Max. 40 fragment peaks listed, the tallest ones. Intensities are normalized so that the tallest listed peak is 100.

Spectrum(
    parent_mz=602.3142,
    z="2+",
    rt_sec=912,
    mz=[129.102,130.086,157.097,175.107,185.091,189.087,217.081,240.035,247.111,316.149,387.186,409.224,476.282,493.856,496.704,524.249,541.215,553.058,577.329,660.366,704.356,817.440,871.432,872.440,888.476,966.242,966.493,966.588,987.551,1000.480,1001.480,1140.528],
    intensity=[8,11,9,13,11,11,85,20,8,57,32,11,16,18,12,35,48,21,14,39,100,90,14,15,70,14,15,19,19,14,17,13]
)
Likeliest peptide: SEVAIGEENKK
Match probability: 90%
Modified residues: none
Formula: C50H86N14O20
Intensity explained: 56%
Bond coverage: 4 of 10
Neutral mass: 1202.614 Da
Order not fixed by the main ion series: S1-E2, G6-K11
Ion assignments: 704.356 -> y6, 817.440 -> y7, 409.224 -> y7 2+, 888.476 -> y8, 987.551 -> y9, 217.081 -> b2, 316.149 -> b3, 387.186 -> b4, 129.102 -> y1-H2O, 130.086 -> y1-NH3, 189.087 -> a2

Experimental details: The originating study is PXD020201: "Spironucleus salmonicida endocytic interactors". This sample is of Spironucleus salmonicida origin. The sample: extract: native anti-HA co-immunoprecipitation eluate. The sample was digested using trypsin. Instrument of acquisition: Orbitrap Fusion Lumos.